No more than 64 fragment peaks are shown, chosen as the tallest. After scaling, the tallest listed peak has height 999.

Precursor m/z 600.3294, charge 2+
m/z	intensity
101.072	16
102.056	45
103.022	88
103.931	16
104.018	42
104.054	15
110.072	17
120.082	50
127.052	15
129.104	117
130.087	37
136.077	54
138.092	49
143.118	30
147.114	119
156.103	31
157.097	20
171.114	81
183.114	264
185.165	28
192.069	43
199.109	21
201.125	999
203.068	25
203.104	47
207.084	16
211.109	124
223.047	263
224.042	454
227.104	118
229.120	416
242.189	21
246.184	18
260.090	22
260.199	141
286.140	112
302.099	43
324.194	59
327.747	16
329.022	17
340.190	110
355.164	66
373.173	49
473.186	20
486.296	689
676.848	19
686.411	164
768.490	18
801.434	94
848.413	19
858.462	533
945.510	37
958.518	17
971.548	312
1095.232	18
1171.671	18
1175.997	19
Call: EVLGDSLPELK
Estimated probability: 99%
Mods: none
Monoisotopic mass: 1198.6445 Da
Error: -0.2 ppm
Cleavages seen: 7 of 10
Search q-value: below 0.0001
Protein match: Ribonuclease PH (rph, P28619)
Precursor neutral mass: 1198.644 Da
Residues the ladder does not order: E1-V2, S6-L7, P8-E9
Matched peaks: a1 (102.06), y1-H2O (129.10), y1-NH3 (130.09), LG-CO internal (143.12), y1 (147.11), LG internal (171.11), PE-CO internal (199.11), a2 (201.13), DS internal (203.07), b2-H2O (211.11), PE internal (227.10), b2 (229.12), y2-H2O (242.19), GDS internal (260.09), y2 (260.20), LGD internal (286.14), b3-H2O (324.19), LPE internal (340.19), LGDS internal (373.17), y4 (486.30), y6 (686.41), y7 (801.43), y8 (858.46), y9 (971.55)

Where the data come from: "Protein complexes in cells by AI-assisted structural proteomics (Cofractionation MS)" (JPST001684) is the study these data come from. Material from Bacillus subtilis subsp. subtilis str. 168 was analysed. For digestion, trypsin was used. Mass spectrometer used: Q Exactive.